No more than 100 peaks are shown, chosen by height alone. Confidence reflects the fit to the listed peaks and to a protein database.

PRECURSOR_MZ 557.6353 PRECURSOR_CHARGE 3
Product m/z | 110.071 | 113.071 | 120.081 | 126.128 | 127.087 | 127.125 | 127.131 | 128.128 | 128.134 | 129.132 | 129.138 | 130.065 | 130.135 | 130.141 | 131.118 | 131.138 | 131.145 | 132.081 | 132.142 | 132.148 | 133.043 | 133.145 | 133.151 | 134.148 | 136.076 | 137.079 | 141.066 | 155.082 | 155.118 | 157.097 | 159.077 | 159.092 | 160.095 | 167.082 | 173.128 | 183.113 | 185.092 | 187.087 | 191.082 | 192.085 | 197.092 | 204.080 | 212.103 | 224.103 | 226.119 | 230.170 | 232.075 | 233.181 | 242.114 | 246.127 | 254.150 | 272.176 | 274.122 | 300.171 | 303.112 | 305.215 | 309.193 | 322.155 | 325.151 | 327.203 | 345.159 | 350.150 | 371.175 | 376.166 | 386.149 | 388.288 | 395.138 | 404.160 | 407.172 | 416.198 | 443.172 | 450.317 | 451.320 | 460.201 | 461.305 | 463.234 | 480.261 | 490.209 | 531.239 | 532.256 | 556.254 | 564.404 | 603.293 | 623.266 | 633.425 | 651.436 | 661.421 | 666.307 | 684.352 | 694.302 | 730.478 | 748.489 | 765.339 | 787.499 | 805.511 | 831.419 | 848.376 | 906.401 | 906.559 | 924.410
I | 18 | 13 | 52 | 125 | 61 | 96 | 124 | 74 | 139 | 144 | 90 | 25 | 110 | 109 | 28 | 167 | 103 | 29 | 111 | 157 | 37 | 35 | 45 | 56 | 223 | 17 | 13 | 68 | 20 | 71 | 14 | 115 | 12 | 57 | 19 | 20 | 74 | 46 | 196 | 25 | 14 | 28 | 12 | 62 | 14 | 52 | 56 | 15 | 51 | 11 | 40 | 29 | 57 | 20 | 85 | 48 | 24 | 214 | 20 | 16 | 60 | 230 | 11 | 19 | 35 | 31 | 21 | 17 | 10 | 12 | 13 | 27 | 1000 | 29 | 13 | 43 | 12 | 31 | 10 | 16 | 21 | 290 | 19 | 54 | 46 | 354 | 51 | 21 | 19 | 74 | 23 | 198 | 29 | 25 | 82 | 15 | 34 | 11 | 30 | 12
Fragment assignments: 451.320 y1 +K[+304.2071], 564.404 y2 +I, 651.436 y3 +S, 748.489 y4 +P, 805.511 y5 +G, 906.559 y6 +T, 350.150 b2 +YW, 463.234 b3 +L, 623.266 b4 +C[+57.0215], 694.302 b5 +A, 765.339 b6 +A, 633.425 y3-H2O, 730.478 y4-H2O, 787.499 y5-H2O, 848.376 b7-H2O, 322.155 a2, 666.307 a5, 127.087 int(GP-CO), 141.066 int(TG-H2O), 155.082 int(GP), 157.097 int(PS-CO), 159.077 int(TG), 167.082 int(PS-H2O), 185.092 int(PS), 204.080 int(C[+57.0215]A-CO), 224.103 int(GPS-H2O), 232.075 int(C[+57.0215]A), 242.114 int(GPS), 246.127 int(LC[+57.0215]-CO), 272.176 int(WL-CO), 274.122 int(LC[+57.0215]), 300.171 int(WL), 303.112 int(C[+57.0215]AA), 345.159 int(LC[+57.0215]A), 404.160 int(C[+57.0215]AAT), 416.198 int(LC[+57.0215]AA), 460.201 int(WLC[+57.0215]), 531.239 int(WLC[+57.0215]A), 133.043 Imm-C(cam), 136.076 Imm-Y, 159.092 Imm-W, 305.215 tag ion, 126.128 tag reporter, 127.125 tag reporter, 127.131 tag reporter, 128.128 tag reporter, 128.134 tag reporter, 129.132 tag reporter, 129.138 tag reporter, 130.135 tag reporter, 130.141 tag reporter, 131.138 tag reporter, 131.145 tag reporter, 132.142 tag reporter, 132.148 tag reporter, 133.145 tag reporter, 133.151 tag reporter, 134.148 tag reporter, 137.079 Imm-Y M+1, 160.095 Imm-W M+1
Sequence: YWLC[+57.0215]AATGPSIK[+304.2071] [confident]
PTMs: carbamidomethylation on C4 and a TMTpro tag on K12; Molecular formula: C71[13C]7H120N16[15N]2O20S; Monoisotopic mass: 1669.8823 Da; Precursor error: +1.1 ppm; Share of listed intensity explained: 84%; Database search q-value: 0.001; Observed mass: 1669.884 Da; Order taken from the database: Y1-W2

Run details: The sample originates from Rattus norvegicus. The sample: material: hippocampus; time: young adult (8 weeks old at start); tmt mix: ethanol gavage and water gavage rats; fraction: 11. Digestion of the proteins employed trypsin. Data acquired on Q Exactive HF.